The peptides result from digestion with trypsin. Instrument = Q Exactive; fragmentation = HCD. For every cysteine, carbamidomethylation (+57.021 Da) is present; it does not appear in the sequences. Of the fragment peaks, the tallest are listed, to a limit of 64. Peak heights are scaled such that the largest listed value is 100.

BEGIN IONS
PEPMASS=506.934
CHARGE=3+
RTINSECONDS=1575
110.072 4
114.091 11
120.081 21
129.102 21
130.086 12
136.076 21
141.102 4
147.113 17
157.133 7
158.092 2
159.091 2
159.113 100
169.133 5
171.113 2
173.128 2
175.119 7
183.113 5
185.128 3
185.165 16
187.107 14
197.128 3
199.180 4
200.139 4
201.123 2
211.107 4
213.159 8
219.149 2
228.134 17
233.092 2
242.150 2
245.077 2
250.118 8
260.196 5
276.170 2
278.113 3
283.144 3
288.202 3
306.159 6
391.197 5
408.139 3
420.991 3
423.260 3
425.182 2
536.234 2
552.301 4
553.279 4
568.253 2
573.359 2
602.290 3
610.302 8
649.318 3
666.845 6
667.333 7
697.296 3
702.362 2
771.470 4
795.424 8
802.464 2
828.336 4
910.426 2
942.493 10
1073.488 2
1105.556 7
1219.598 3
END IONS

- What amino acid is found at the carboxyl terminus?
  Lysine (K).

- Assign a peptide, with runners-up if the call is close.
  * SVINYFKDEYLK, probability 99%

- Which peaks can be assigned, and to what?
  159.113 (a2+), 120.081 (imm F), 129.102 (y1-H2O+), 136.076 (imm Y), 228.134 (int(IN)), 147.113 (y1+), 185.165 (int(VI-CO)), 187.107 (b2+), 130.086 (y1-NH3+), 942.493 (y7+), 610.302 (y9++), 213.159 (int(VI)), 250.118 (int(NY-CO)), 795.424 (y6+), 667.333 (y5+), 1105.556 (y8+), 666.845 (y10++), 391.197 (int(INY)), 260.196 (y2+), 552.301 (y4+), 553.279 (y8++), 200.139 (int(IN-CO)), 408.139 (int(DEY)), 278.113 (int(NY)), 423.260 (y3+), 1219.598 (y9+), 649.318 (y5-H2O+), 245.077 (int(DE)), 276.170 (int(FK)), 425.182 (int(NYF)), 536.234 (int(KDEY))